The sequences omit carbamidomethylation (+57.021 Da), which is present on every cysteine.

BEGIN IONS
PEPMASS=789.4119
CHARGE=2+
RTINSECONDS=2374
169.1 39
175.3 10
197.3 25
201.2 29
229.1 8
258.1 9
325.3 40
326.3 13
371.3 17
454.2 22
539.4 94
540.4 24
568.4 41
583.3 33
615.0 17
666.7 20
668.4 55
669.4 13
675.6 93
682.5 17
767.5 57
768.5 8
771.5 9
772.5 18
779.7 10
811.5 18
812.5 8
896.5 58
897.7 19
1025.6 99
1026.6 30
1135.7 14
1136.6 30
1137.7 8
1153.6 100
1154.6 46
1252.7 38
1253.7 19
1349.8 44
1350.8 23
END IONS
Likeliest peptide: DIPVQEEVEPAPVR [99%]
Modified residues: none
Monoisotopic mass: 1576.8097 Da
Matched intensity: 77%
Bonds covered: 11 of 13
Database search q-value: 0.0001
From protein: Bile salt export pump (ABCB11, O95342)
Species: Homo sapiens
Measured neutral mass: 1576.809 Da
Stretches of unproven order: D1-I2, P12-V13
Interpreted peaks:
mz,ion
175.3,y1
371.3,y3
539.4,y5
668.4,y6
767.5,y7
896.5,y8
1025.6,y9
1153.6,y10
1252.7,y11
1349.8,y12
675.6,y12^2+
229.1,b2
682.5,b6
811.5,b7
1136.6,b10
1135.7,y10-18
201.2,a2
540.4,y5 M+1
669.4,y6 M+1
768.5,y7 M+1
812.5,b7 M+1
897.7,y8 M+1
1026.6,y9 M+1
1137.7,b10 M+1
1154.6,y10 M+1
1253.7,y11 M+1
1350.8,y12 M+1

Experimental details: Derived from Homo sapiens. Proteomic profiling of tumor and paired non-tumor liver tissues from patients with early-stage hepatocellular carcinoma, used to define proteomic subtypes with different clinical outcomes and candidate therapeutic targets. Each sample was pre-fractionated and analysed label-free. The digest was prepared with trypsin. Fragmentation by HCD; spectra measured on Orbitrap Fusion. Fragment masses are of low resolution, good to about 0.5 m/z.